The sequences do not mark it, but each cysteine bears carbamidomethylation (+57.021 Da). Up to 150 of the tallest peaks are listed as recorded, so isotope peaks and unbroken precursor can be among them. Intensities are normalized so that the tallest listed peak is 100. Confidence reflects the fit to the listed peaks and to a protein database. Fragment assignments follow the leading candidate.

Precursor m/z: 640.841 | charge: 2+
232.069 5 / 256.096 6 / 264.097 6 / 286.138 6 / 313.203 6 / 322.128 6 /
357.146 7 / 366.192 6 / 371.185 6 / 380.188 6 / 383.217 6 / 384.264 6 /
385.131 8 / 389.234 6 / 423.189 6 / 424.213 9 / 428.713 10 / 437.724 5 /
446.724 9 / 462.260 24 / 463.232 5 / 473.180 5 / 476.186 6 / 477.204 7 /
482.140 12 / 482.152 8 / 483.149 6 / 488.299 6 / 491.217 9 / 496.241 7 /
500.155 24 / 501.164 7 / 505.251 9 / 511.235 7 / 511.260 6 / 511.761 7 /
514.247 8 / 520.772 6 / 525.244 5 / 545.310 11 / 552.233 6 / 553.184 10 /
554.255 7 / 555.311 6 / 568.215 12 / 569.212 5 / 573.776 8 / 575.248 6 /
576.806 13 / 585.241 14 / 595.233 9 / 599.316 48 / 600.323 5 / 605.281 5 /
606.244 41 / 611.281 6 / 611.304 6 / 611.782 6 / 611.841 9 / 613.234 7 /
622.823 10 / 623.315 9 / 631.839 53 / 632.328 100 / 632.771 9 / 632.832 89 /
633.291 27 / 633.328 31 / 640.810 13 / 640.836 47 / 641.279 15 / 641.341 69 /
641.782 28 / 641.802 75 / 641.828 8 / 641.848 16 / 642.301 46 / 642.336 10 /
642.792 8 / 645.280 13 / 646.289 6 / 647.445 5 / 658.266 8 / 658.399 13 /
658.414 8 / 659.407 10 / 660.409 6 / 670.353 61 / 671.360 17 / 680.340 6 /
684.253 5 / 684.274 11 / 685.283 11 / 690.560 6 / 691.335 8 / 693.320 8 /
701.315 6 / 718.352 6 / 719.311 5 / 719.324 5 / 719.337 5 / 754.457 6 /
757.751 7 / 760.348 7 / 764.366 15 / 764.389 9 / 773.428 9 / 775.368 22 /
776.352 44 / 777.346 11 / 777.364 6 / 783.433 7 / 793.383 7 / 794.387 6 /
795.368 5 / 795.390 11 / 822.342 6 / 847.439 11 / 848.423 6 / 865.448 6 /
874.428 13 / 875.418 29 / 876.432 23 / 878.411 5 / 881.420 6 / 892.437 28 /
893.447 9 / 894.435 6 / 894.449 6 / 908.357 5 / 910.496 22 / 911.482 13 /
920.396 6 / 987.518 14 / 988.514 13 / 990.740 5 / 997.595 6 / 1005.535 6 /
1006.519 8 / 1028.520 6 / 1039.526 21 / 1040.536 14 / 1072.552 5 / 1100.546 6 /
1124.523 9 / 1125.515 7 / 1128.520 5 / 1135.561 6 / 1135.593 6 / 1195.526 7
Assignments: 286.14 [DIG internal], 371.19 [b_3], 380.19 [LEH internal], 389.23 [y_3], 437.72 [b_8-18^2], 446.72 [b_8^2], 488.30 [y_4], 491.22 [b_4-17], 511.26 [y_9-18^2], 511.76 [y_9-17^2], 576.81 [y_10^2], 606.24 [b_5-17], 631.84 [precursor-18^2], 632.33 [precursor-17^2], 632.83 [precursor-17^2+i], 633.33 [precursor-17^2+2i], 640.84 [precursor^2], 641.34 [precursor^2+i], 658.41 [y_6], 718.35 [b_6-18], 719.32 [b_6-17], 773.43 [y_7], 775.37 [b_7-18], 776.35 [b_7-17], 793.38 [b_7], 794.39 [b_7+i], 874.43 [b_8-18], 875.42 [b_8-17], 892.44 [b_8], 893.45 [b_8+i], 894.45 [b_8+2i], 910.50 [y_8], 987.52 [b_9-18], 988.51 [b_9-18+i], 1005.54 [b_9], 1039.53 [y_9], 1040.54 [y_9+i], 1135.59 [y_10-17]
Putative peptide: QLEHDIGVIEK - secure
Modifications: none
Elemental formula: C56H93N15O19
Monoisotopic mass: 1279.6772 Da
Matched intensity: 41%
Bond coverage: 8 of 10
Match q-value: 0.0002
Stretches of unproven order: I6-G7, E10-K11

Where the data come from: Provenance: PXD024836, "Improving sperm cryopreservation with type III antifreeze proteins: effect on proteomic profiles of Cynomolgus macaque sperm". The sample: organism: Macaca fascicularis; material: sperm. The proteins underwent trypsin digestion. MS instrument: timsTOF Pro.